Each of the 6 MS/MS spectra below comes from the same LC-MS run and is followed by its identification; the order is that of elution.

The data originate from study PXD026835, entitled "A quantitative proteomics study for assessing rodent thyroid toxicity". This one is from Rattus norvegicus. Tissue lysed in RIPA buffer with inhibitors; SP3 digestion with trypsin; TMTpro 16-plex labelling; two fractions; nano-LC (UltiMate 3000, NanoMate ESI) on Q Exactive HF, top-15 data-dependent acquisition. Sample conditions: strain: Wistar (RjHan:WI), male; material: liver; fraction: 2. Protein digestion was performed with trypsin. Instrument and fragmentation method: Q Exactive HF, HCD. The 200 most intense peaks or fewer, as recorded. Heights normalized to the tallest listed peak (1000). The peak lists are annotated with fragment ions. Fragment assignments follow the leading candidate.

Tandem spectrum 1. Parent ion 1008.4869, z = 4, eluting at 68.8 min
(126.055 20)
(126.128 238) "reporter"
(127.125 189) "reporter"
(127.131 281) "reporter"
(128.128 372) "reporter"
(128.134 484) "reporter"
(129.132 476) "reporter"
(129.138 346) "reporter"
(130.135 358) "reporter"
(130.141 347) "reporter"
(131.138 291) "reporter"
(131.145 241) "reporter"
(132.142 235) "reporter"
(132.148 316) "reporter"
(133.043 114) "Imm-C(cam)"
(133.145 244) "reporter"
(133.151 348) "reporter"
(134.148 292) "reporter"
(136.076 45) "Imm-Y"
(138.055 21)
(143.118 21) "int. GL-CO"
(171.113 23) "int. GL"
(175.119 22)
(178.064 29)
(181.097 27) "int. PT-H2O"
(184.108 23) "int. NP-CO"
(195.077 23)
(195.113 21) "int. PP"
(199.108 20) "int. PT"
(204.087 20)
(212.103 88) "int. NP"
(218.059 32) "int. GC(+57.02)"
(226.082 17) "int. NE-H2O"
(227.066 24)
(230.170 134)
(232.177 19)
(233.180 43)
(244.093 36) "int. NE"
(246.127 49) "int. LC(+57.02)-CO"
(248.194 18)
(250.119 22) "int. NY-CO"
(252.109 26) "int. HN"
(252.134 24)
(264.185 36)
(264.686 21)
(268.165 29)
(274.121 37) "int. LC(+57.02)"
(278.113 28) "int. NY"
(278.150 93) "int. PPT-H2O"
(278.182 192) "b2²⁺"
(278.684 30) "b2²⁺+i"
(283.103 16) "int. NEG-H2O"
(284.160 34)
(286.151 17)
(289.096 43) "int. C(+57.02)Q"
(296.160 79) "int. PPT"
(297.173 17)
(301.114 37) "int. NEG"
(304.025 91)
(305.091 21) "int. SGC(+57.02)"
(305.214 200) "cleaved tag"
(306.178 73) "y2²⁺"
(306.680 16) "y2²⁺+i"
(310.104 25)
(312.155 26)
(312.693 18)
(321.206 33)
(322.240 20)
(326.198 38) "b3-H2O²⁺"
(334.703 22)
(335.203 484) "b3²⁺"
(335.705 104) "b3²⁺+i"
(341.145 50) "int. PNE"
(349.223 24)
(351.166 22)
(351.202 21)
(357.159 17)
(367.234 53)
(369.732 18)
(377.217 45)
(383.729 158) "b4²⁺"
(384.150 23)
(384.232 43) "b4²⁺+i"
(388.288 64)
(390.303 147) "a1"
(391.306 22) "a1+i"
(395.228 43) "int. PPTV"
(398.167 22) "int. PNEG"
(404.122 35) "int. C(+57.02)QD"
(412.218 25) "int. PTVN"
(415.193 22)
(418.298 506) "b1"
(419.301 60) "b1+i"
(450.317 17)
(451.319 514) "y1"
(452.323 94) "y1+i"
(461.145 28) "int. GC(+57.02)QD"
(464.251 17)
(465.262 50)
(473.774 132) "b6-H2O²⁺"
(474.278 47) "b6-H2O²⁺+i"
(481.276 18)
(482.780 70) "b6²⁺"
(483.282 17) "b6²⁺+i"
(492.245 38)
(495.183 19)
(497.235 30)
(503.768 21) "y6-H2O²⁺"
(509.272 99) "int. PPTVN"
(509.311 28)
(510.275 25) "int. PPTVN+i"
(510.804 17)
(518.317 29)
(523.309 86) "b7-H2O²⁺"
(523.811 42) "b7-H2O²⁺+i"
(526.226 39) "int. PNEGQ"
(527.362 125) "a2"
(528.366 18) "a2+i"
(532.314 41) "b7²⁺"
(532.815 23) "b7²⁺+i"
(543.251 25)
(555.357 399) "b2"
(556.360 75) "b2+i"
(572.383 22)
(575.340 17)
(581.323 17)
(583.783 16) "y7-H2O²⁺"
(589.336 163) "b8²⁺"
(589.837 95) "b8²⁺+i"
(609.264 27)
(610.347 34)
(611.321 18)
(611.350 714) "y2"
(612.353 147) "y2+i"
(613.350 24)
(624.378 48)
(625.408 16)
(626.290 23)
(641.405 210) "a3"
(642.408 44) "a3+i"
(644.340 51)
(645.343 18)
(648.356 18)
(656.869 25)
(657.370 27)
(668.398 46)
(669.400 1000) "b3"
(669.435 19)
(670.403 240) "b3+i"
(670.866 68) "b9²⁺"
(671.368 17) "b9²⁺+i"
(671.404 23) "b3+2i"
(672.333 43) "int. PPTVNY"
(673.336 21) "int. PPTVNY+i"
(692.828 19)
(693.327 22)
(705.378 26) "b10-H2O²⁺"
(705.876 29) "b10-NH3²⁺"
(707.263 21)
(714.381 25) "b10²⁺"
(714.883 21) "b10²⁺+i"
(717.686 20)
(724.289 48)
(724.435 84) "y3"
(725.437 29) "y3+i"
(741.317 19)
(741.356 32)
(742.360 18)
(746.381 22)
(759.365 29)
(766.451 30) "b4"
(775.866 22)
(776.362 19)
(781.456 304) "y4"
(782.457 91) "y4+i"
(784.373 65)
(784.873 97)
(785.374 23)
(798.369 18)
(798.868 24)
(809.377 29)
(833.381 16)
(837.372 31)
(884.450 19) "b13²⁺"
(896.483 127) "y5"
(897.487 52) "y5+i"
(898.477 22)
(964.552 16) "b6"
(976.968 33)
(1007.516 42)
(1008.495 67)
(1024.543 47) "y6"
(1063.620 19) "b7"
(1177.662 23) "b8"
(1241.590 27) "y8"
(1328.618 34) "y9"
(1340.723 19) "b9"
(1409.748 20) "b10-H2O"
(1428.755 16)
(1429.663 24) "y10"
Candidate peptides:
1. (+304.21)-LHNPPTVNYSPNEGQM(+15.99)DLC(+57.02)ITSGC(+57.02)QDGLC(+57.02)K(+304.21) selected as M+1, good
Intensity explained: 84%; Protein's organism: Rattus norvegicus; Measured neutral mass: 4029.918 Da (M+1 peak)

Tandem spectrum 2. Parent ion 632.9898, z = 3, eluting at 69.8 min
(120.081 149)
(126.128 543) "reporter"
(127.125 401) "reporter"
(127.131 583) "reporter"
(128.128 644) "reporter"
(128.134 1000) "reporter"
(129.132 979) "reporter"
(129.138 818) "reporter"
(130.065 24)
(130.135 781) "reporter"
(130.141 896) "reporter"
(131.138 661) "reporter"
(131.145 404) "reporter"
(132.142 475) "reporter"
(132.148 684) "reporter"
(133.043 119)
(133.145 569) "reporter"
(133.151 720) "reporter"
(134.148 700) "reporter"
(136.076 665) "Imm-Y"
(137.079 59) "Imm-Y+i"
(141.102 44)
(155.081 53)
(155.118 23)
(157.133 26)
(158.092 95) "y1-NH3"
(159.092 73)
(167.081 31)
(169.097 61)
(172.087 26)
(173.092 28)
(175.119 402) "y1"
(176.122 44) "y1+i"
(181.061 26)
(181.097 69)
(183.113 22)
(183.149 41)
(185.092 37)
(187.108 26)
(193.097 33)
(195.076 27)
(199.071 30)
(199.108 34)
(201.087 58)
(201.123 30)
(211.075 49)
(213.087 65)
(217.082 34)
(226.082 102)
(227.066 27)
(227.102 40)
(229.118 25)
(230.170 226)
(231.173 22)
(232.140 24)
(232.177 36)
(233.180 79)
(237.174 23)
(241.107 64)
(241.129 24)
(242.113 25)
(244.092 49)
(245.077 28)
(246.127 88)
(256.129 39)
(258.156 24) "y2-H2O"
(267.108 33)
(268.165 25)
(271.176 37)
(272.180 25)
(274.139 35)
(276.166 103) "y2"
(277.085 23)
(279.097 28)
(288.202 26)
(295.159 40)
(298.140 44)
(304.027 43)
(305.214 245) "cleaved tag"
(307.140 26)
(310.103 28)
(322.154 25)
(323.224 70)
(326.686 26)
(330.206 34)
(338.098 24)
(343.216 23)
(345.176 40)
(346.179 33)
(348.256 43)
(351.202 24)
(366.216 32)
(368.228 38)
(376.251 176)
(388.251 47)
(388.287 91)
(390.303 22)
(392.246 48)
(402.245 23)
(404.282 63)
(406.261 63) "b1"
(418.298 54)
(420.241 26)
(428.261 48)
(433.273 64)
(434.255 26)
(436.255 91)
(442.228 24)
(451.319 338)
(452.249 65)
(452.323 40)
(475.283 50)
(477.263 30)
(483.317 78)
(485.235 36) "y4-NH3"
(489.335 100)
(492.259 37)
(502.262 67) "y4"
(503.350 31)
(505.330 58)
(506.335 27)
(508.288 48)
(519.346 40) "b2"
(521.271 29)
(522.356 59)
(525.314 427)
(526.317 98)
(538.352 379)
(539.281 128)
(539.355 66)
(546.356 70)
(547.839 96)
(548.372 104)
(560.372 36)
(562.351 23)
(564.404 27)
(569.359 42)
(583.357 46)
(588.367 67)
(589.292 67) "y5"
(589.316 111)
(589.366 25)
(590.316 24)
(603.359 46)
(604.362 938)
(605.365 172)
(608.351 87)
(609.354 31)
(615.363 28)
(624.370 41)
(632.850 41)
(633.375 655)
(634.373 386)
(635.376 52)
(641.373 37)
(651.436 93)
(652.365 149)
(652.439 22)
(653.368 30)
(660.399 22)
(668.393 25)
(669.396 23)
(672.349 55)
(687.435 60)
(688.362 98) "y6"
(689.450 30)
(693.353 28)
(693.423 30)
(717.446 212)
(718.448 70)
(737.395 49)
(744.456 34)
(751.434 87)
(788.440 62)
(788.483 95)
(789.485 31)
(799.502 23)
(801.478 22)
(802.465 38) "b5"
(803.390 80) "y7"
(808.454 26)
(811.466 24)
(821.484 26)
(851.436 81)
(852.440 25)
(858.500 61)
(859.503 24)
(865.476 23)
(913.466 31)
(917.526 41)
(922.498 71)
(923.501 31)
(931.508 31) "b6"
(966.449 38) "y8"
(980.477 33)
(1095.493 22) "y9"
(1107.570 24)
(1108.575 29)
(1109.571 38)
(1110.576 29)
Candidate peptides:
1. (+304.21)-TLDPAEYDVSPETR, firm
Mass error: +2.0 ppm; Intensity explained: 54%; Measured neutral mass: 1895.948 Da; Peptide ends: one end was not made by the enzyme

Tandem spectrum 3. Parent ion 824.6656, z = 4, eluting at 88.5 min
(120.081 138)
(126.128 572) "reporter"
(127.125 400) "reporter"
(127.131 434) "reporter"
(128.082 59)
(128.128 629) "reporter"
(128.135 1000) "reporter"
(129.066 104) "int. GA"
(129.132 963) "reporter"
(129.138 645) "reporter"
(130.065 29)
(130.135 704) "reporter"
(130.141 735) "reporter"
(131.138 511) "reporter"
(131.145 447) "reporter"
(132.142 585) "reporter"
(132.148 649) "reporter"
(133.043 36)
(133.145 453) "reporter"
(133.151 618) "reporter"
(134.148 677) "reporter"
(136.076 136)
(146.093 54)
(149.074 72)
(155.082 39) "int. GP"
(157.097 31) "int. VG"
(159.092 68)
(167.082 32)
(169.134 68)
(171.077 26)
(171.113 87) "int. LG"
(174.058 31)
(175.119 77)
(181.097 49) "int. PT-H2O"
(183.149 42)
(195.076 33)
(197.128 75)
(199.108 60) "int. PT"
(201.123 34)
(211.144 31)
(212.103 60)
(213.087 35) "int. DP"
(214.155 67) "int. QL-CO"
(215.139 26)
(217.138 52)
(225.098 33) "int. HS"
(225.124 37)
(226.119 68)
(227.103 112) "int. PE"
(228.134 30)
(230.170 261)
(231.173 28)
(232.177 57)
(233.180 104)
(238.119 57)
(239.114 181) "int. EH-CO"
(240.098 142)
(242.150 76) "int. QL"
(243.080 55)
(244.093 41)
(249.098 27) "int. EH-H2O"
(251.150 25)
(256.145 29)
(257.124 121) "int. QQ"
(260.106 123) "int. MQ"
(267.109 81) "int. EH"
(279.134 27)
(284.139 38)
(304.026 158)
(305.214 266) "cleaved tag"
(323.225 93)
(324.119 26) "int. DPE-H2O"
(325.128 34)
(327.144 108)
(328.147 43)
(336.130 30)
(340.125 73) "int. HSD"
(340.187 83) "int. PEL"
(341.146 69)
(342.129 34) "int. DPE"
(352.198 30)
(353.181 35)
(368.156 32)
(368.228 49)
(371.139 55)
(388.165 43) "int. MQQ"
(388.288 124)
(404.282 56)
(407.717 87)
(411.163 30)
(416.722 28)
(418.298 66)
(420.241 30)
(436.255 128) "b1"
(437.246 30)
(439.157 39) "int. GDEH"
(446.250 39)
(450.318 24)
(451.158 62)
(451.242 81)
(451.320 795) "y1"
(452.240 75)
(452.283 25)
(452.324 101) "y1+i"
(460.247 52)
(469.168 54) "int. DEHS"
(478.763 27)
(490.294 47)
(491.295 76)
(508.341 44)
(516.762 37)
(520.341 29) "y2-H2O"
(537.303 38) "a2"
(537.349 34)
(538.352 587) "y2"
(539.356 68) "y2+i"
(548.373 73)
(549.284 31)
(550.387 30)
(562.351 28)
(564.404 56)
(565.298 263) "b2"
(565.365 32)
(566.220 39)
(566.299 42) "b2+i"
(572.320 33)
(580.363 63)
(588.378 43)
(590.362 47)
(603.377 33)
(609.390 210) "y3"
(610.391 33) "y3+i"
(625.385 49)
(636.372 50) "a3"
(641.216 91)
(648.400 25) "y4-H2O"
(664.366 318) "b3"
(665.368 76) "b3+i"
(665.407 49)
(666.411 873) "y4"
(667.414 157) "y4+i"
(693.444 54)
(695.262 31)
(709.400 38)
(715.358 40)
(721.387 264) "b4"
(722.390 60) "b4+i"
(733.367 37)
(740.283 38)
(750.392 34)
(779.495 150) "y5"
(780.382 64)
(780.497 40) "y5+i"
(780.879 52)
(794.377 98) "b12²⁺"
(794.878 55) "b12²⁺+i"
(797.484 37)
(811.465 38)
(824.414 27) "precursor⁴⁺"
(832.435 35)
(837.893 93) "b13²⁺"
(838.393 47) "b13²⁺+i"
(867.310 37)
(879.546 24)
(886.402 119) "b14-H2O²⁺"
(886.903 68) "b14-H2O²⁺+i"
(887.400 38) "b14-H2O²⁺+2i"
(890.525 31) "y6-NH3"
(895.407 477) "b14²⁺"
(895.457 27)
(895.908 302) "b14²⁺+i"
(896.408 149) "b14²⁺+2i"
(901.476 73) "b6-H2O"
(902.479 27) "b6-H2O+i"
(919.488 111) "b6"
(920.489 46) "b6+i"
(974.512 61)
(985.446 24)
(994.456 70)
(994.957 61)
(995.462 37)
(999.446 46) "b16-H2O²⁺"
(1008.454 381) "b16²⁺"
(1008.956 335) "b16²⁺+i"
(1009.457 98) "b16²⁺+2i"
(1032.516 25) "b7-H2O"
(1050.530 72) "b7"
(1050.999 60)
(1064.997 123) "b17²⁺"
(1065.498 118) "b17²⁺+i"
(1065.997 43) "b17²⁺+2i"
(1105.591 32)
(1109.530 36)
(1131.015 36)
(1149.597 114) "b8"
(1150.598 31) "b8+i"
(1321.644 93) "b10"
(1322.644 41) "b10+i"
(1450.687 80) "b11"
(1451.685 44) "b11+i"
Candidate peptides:
1. (+304.21)-MEVGPTMVGDEHSDPELMQQLGASK(+304.21) selected as M+1, firm
Intensity explained: 77%; Protein's organism: Rattus norvegicus; Measured neutral mass: 3294.633 Da (M+1 peak)

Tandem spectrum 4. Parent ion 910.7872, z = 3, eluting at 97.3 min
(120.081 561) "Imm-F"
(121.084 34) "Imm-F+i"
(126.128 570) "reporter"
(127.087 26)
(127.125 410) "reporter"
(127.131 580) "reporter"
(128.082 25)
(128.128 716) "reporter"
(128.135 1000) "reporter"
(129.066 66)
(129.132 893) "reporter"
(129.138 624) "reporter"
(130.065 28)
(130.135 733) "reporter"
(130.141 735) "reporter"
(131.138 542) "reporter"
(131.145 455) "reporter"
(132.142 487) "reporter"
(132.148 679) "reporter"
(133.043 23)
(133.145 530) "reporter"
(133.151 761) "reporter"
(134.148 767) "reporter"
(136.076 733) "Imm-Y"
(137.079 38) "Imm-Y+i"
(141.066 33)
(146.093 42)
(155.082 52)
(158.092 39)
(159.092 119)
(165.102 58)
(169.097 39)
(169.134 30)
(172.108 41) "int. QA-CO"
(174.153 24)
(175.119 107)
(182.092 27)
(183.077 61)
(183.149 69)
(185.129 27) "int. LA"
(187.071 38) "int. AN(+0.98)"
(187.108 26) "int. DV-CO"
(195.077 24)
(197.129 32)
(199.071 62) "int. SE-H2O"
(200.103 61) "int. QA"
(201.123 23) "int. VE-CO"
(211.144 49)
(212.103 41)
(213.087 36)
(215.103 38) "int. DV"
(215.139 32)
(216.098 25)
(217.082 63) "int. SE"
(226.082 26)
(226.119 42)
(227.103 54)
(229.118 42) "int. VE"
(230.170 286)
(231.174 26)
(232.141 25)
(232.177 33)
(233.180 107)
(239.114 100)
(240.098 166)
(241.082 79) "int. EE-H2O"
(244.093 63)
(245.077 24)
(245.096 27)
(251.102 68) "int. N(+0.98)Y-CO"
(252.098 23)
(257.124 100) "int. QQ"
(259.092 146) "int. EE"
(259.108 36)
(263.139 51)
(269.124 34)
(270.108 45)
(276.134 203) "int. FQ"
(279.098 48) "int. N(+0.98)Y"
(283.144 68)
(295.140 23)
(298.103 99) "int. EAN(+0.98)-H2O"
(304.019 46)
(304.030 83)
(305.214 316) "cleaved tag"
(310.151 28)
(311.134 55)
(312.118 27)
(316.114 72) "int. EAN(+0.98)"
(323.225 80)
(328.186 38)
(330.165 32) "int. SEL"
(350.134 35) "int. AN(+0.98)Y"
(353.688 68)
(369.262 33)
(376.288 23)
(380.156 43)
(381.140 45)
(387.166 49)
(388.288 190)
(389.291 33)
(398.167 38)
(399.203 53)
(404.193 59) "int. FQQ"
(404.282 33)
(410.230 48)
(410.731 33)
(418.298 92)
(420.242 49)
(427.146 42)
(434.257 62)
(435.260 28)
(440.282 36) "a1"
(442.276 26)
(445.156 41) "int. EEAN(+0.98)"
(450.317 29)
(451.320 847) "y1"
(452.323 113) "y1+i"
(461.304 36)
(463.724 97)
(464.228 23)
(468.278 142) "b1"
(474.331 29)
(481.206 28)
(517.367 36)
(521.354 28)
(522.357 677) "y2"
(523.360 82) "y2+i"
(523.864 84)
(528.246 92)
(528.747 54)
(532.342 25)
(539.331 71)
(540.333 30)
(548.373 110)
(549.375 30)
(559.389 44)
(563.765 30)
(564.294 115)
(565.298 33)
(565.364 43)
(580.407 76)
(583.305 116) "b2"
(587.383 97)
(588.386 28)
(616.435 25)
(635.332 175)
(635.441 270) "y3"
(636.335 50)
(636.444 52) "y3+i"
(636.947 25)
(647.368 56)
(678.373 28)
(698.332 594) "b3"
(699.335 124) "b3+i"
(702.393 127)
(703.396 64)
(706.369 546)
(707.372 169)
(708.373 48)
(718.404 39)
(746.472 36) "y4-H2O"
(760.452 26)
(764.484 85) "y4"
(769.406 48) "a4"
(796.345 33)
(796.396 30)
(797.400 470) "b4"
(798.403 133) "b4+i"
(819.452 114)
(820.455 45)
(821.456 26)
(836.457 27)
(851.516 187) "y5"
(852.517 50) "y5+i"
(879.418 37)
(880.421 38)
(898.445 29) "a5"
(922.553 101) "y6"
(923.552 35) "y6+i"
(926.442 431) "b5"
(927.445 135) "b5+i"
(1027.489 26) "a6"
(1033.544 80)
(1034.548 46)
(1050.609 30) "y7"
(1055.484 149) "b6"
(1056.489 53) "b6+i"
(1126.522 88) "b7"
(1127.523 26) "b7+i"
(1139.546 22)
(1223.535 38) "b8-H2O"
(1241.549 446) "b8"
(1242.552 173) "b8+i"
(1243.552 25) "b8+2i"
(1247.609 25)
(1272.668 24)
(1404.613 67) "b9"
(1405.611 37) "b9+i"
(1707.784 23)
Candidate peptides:
1. (+304.21)-YDDVEEAN(+0.98)YFQQASELAK(+304.21) selected as M+1, good
Intensity explained: 74%; Protein's organism: Rattus norvegicus; Measured neutral mass: 2729.340 Da (M+1 peak)

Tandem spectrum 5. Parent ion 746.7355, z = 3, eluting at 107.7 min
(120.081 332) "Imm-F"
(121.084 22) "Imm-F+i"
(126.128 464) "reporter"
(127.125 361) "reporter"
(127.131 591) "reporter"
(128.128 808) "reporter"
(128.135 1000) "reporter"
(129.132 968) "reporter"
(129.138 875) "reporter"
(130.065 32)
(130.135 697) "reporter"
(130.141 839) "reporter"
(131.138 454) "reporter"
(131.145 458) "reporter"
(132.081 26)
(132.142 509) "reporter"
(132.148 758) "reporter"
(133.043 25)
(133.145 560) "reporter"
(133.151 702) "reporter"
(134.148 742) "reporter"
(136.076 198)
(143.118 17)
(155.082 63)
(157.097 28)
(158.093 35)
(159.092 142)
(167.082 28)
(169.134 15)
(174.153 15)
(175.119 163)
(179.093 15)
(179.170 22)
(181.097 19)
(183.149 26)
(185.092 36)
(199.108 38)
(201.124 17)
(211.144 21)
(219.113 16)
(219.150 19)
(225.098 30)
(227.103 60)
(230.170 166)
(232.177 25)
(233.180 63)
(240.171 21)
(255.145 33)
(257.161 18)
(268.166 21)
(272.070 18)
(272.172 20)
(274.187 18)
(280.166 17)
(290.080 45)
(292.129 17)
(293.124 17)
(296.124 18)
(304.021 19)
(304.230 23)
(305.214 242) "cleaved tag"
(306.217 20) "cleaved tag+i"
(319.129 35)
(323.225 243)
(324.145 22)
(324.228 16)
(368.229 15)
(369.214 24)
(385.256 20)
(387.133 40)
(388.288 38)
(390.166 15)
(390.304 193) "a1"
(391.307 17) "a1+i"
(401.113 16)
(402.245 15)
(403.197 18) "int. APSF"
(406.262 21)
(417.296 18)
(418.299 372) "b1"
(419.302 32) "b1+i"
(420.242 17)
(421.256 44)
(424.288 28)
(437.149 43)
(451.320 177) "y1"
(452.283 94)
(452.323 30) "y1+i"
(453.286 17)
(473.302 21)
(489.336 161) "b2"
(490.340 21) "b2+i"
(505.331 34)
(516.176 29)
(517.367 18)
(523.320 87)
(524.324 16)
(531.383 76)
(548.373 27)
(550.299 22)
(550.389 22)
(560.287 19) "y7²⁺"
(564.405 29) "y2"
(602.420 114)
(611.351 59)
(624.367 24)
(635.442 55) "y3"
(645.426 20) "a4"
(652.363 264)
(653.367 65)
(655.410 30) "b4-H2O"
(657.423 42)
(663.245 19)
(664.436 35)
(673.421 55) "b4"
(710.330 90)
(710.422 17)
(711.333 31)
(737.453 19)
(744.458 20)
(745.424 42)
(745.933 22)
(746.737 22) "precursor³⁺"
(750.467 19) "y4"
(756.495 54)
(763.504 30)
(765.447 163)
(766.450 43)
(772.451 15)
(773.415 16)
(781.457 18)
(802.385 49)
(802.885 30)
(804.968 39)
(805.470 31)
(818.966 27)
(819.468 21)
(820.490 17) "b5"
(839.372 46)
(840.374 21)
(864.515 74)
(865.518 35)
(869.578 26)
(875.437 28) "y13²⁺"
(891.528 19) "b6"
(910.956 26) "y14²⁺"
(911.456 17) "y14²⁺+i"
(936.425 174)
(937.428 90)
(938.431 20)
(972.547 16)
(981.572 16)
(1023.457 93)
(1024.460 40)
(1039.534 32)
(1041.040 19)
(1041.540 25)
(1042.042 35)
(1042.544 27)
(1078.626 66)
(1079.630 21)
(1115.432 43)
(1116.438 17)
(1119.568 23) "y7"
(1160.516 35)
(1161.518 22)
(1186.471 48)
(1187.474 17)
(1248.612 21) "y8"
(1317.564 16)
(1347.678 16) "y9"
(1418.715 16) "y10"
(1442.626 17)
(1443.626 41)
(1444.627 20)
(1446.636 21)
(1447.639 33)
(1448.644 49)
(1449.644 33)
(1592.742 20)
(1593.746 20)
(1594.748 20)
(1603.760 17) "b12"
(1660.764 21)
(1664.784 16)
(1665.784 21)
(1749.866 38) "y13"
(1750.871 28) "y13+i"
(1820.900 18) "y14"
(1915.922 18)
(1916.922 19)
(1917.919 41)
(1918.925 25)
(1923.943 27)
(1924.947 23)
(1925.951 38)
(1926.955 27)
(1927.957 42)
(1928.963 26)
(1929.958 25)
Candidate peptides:
1. (+304.21)-IAPSFAVESMEDALK(+304.21) with a sodium ion in place of a proton (+21.982 Da); the site is not settled, good
Protein's organism: Rattus norvegicus; Measured neutral mass: 2237.185 Da

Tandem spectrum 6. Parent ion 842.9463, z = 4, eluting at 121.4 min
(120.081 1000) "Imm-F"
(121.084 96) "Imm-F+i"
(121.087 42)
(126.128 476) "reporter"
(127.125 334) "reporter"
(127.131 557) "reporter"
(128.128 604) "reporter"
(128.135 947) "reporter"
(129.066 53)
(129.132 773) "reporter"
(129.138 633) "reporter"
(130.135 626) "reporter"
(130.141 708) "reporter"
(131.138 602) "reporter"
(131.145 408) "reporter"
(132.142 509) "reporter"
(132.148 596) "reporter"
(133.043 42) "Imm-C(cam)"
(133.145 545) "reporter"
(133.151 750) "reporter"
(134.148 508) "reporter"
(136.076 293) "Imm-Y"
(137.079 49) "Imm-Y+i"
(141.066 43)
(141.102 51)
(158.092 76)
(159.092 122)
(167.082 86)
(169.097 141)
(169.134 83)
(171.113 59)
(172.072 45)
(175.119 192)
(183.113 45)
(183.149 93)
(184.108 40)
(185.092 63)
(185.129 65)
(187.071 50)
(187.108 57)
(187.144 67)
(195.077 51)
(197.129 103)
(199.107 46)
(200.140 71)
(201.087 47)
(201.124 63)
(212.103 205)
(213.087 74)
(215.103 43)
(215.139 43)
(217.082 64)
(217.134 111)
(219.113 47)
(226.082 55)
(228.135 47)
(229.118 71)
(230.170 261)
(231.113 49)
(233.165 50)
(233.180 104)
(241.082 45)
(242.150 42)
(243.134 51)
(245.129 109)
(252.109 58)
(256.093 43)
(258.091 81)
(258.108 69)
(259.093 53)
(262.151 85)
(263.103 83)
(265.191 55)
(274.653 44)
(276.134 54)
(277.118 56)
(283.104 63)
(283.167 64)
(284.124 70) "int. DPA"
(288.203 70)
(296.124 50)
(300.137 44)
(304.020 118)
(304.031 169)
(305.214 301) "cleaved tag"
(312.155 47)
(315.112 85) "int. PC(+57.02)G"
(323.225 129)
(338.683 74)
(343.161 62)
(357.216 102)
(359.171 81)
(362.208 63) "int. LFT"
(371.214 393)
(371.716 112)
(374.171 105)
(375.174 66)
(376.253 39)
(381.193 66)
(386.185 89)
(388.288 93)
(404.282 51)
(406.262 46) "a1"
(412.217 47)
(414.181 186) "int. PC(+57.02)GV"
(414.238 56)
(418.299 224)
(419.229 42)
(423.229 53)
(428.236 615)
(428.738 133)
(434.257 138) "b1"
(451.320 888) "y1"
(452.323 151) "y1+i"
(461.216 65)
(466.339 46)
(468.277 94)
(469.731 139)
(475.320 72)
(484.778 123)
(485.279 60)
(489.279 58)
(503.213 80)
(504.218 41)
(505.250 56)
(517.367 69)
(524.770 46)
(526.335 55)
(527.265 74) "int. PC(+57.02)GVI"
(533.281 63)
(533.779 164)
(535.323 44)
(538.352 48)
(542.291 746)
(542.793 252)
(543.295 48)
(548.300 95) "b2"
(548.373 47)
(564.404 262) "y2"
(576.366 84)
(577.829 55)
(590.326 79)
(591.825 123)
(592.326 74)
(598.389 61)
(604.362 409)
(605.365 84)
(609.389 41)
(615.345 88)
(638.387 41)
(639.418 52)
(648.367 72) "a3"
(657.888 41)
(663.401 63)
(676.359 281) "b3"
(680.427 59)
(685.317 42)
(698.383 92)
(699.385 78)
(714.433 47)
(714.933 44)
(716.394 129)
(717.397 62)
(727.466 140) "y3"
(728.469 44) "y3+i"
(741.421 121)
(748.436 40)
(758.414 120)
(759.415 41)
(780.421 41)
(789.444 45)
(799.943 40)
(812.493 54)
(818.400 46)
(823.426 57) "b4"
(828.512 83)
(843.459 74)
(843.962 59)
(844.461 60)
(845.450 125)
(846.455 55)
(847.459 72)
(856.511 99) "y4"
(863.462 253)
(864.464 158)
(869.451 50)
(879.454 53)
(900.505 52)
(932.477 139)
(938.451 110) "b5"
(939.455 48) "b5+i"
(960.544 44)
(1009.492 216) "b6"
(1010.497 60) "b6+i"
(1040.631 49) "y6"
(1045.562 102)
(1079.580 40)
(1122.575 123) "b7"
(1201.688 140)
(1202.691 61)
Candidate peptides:
1. (+304.21)-ENQFDALFTDPAM(+15.99)PC(+57.02)GVILAEYLK(+304.21) selected as M+2, good
Intensity explained: 52%; Measured neutral mass: 3367.756 Da (M+2 peak)